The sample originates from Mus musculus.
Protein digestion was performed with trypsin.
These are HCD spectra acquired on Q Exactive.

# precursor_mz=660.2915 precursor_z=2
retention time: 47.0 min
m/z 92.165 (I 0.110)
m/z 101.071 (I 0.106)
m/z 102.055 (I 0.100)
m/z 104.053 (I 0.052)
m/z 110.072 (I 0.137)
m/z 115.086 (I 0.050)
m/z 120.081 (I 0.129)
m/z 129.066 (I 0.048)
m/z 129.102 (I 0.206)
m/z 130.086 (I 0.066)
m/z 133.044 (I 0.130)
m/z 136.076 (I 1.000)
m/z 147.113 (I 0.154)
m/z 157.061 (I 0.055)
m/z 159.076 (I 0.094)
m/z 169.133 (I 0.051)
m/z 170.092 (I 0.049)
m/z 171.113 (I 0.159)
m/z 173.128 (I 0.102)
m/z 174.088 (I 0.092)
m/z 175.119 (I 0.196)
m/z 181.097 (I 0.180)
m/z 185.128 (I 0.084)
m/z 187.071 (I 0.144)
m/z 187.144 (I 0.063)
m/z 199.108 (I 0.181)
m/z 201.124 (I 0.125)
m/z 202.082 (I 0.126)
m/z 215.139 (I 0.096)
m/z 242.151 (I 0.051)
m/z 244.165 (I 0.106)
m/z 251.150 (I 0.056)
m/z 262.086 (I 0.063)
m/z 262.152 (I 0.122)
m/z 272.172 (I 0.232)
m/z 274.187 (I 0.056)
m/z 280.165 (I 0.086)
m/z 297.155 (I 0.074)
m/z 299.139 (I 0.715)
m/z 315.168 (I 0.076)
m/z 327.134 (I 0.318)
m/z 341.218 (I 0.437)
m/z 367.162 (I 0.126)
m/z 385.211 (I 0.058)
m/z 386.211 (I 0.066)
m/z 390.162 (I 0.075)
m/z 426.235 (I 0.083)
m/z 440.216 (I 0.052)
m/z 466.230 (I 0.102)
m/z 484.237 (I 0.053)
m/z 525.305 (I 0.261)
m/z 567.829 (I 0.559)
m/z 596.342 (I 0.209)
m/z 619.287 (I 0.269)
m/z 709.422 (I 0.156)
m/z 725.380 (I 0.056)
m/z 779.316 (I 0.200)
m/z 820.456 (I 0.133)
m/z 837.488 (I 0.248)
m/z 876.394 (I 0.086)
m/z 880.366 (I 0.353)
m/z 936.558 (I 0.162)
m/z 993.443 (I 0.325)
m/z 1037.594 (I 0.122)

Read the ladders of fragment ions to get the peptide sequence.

Precursor: m/z 660.2915; charge: 2+; neutral mass: 1318.568 Da.

We read the y series from the C-terminus, starting from water plus a proton (19.018):
y1 175.119: +156.101 = R
y2 262.152: +87.033 = S
y(n) 619.287: +357.135 = a gap of unknown composition
y(n) 779.316: +160.029 = C(+57.02)
y(n) 880.366: +101.050 = T
y(n) 993.443: +113.077 = L/I
Last y ion to whole peptide (MH+): 326.13 = a gap consistent with Y + Y

b ions read from the N-terminal end; the starting point is a proton (1.007):
b2 327.134: +326.127 = a gap consistent with Y + Y
b3 440.216: +113.082 = L/I

So far the sequence reads <gap 326.127>LTC(cam)<gap 357.135>SR, with masses in place of the unread parts. Each L may be isoleucine.

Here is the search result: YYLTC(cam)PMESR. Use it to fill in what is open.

The gap of 326.127 is YY, calculated 326.127.
The gap of 357.135 is PME, calculated 357.136.
Whole peptide: calculated 1318.569 Da, measured 1318.568.

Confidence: 99%
Peak identities: imm(E) at 102.055 | imm(M) at 104.053 | imm(C(cam)) at 133.044 | imm(Y) at 136.076 | y(1) at 175.119 | y(2) at 262.152 | a(2) at 299.139 | b(2) at 327.134 | y(6)^2 at 390.162 | b(3) at 440.216 | y(5) at 619.287 | y(6) at 779.316 | y(7) at 880.366 | y(8) at 993.443